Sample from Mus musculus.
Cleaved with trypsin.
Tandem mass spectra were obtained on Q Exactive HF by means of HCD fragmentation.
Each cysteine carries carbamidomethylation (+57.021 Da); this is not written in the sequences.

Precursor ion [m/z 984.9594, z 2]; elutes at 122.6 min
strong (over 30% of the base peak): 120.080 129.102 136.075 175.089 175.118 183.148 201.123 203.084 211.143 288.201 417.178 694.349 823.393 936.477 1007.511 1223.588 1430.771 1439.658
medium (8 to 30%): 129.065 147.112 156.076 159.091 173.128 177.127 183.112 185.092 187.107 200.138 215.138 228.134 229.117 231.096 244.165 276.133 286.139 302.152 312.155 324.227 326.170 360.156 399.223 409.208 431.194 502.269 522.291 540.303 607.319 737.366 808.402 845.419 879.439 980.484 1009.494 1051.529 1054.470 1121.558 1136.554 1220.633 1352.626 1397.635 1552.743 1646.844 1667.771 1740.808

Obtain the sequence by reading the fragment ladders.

With a charge of 2+, the precursor at m/z 984.9594 amounts to 1967.904 Da as a neutral molecule.

Beginning at water plus a proton (19.018), read the y ions from the C-terminus:
y1 175.118: +156.100 = R
y2 288.201: +113.083 = L/I
y ion 607.319: +319.118 = a gap (residues unknown)
y ion 694.349: +87.030 = S
y ion 823.393: +129.044 = E
y ion 936.477: +113.084 = L/I
y ion 1007.511: +71.034 = A
y ion 1136.554: +129.043 = E
y ion 1223.588: +87.034 = S
y ion 1352.626: +129.038 = E
y ion 1439.658: +87.032 = S
y ion 1552.743: +113.085 = L/I
y ion 1667.771: +115.028 = D
What is left from the last y ion to MH+: 301.14 = a gap (residues unknown)

Start at 1.007 (a proton) and follow the b series from the N-terminus:
b2 203.084: +202.077 = a gap that may be A + M, or D + S, or T + T (this step gives no order)
b3 302.152: +99.068 = V
b4 417.178: +115.026 = D

Result: {202.077}VDLSESEALES{319.118}LR, incomplete where a mass is shown. L = Leu or Ile.

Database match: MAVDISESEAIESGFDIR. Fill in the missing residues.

Gap 202.077 -> MA (202.078)
Gap 319.118 -> GFD (319.117)
Whole peptide: calculated 1967.915 Da, measured 1967.904.

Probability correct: 99%
Annotation: [(120.080, "immonium F"), (173.128, "int. IS-CO"), (175.089, "a2"), (175.118, "y1"), (183.112, "int. IS-H2O"), (201.123, "int. IS"), (203.084, "b2"), (229.117, "int. DI"), (286.139, "int. AVD"), (288.201, "y2"), (302.152, "b3"), (399.223, "int. AVDI"), (417.178, "b4"), (607.319, "y5"), (694.349, "y6"), (823.393, "y7"), (936.477, "y8"), (1007.511, "y9"), (1136.554, "y10"), (1223.588, "y11"), (1352.626, "y12"), (1439.658, "y13"), (1552.743, "y14"), (1667.771, "y15")]